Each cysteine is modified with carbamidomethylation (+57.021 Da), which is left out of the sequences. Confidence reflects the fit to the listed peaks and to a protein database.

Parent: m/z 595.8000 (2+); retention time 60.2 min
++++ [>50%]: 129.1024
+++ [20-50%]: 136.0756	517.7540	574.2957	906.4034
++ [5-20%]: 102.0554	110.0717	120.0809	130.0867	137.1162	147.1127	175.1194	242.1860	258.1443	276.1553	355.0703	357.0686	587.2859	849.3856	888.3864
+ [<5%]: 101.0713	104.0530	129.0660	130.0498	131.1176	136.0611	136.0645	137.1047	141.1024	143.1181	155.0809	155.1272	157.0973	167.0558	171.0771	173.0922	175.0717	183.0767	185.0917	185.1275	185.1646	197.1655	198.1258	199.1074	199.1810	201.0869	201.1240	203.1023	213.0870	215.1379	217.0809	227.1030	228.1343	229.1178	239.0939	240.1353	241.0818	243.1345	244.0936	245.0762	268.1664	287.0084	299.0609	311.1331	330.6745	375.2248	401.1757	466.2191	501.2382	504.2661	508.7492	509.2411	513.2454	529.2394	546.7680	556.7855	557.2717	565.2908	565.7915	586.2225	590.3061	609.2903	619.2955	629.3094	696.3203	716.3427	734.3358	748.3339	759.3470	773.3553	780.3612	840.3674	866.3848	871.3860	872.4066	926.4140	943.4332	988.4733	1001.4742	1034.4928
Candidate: (+43.01)-LKGTEDEVEK, very strong
Modified residues: carbamylation on the N-terminus | Mass error: +2.3 ppm | Intensity explained: 53% | Bond coverage: 9 of 9 | Taxon: Homo sapiens
Annotated peaks: 147.1127: y_1, 276.1553: y_2, 375.2248: y_3, 504.2661: y_4, 619.2955: y_5, 748.3339: y_6, 849.3856: y_7, 906.4034: y_8, 1034.4928: y_9, 517.7540: y_9²⁺, 157.0973: b_1, 130.0867: y_1-NH3, 258.1443: y_2-H2O, 888.3864: y_8-H2O, 508.7492: y_9-H2O²⁺, 509.2411: y_9-NH3²⁺, 268.1664: b_2-NH3, 129.1024: a_1, 587.2859: prec-NH3²⁺, 201.1240: int. EV-CO, 217.0809: int. ED-CO, 229.1178: int. EV, 245.0762: int. ED, 102.0554: imm E

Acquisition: The biological source of the sample is Homo sapiens. Sample conditions: material: prostate tissue, formalin-fixed paraffin-embedded; method: Super-SILAC spike-in standard, SAX fractionation, Q Exactive; extract: whole cell protein extract, FASP digest. The peptides come from proteins digested with trypsin. The fragments were produced by HCD.